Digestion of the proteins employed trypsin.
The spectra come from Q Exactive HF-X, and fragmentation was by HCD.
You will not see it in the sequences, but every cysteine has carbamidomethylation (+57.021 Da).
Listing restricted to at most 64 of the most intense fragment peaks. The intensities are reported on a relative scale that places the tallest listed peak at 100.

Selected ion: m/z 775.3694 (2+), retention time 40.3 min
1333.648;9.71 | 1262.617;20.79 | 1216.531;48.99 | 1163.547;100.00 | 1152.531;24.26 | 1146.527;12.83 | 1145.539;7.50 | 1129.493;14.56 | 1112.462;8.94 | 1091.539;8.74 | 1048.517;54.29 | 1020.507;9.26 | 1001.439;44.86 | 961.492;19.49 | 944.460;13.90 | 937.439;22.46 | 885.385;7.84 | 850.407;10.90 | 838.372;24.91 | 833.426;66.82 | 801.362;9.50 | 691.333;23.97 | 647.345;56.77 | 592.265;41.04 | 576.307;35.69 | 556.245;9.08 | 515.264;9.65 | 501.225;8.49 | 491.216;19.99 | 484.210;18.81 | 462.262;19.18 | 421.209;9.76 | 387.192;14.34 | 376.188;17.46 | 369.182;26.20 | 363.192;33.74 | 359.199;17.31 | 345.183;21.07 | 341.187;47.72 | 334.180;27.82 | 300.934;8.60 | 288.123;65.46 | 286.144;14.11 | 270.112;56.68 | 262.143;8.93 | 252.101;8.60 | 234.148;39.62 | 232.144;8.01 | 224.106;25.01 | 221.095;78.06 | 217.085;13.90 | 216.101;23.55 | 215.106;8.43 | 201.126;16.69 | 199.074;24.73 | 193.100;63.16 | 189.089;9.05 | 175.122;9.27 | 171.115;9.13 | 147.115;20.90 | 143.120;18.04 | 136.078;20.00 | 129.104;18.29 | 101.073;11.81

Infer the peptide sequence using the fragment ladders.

With m/z 775.3694 and charge 2+, the precursor has a neutral mass of 1548.724 Da.

Beginning at water plus a proton (19.018), read the y ions from the C-terminus:
y1 147.115: +128.097 = K
y2 234.148: +87.033 = S
y3 363.192: +129.044 = E
y4 462.262: +99.070 = V
y5 576.307: +114.045 = N
y6 647.345: +71.038 = A
y7 833.426: +186.081 = W
y8 961.492: +128.066 = Q
y9 1048.517: +87.025 = S
y10 1163.547: +115.030 = D
y11 1262.617: +99.070 = V
y12 1333.648: +71.031 = A
Subtracting the last y ion from MH+: 216.08 = a gap that could be D + T, or E + S

b series, read from the N-terminus, starting from a proton (1.007):
b2 217.085: +216.078 = a gap that could be D + T, or E + S
b3 288.123: +71.038 = A
b4 387.192: +99.069 = V

What the steps support is {216.078}AVDSQWANVESK; they leave the rest open.

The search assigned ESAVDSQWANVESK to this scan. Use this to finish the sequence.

ES weighs 216.075, for the gap of 216.078.
Peptide mass: 1548.706 Da (calculated).

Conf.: 0.99
Peaks accounted for: imm(Q) (101.073); y1-18 (129.104); AV-28 internal (143.120); y1 (147.115); AV internal (171.115); a2 (189.089); b2-18 (199.074); VD internal (215.106); SQ internal (216.101); b2 (217.085); y2 (234.148); b3-18 (270.112); AVD internal (286.144); b3 (288.123); y3-18 (345.183); a4 (359.199); y3 (363.192); b4-18 (369.182); b4 (387.192); y4 (462.262); b5-18 (484.210); y5 (576.307); y6 (647.345); y7 (833.426); b8-18 (885.385); y8-17 (944.460); y8 (961.492); y9 (1048.517); y10-18 (1145.539); y10-17 (1146.527); y10 (1163.547); y11 (1262.617); y12 (1333.648)